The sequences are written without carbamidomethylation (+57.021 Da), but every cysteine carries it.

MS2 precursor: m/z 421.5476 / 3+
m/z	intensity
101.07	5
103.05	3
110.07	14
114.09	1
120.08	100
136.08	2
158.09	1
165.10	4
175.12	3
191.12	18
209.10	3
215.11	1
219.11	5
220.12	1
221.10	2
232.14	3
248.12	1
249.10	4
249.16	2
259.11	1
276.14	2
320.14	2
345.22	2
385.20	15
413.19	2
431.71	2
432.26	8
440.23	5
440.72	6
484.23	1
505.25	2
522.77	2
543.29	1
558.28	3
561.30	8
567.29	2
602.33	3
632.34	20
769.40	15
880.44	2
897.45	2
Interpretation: FAFQHAESIGR, probability 0.99
Elemental formula: C57H83N17O16; Theoretical neutral mass: 1261.6204 Da; Error: +0.5 ppm; Backbone bonds with an ion: 10 of 10; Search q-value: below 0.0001; Organism: Gibberella zeae; Measured neutral mass: 1261.621 Da
Ion assignments: 120.08 is imm. F; 632.34 is y6; 191.12 is a2; 769.40 is y7; 385.20 is y7++; 110.07 is imm. H; 561.30 is y5; 432.26 is y4; 440.72 is y8-NH3++; 440.23 is y8-H2O++; 101.07 is imm. Q; 219.11 is b2; 175.12 is y1; 209.10 is HA internal; 558.28 is y10++; 232.14 is y2; 522.77 is y9++; 413.19 is FQH internal; 276.14 is FQ internal; 897.45 is y8; 345.22 is y3; 215.11 is y2-NH3; 543.29 is y5-H2O; 158.09 is y1-NH3; 484.23 is AFQH internal

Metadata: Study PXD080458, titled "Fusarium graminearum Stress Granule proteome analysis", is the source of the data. The biological source of the sample is Fusarium graminearum. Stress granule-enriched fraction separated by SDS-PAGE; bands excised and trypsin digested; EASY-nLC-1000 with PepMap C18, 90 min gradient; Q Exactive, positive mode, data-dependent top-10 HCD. Recorded for this sample: extract: stress granule-enriched fraction. Proteins were subjected to digestion with trypsin. MS/MS acquired on Q Exactive.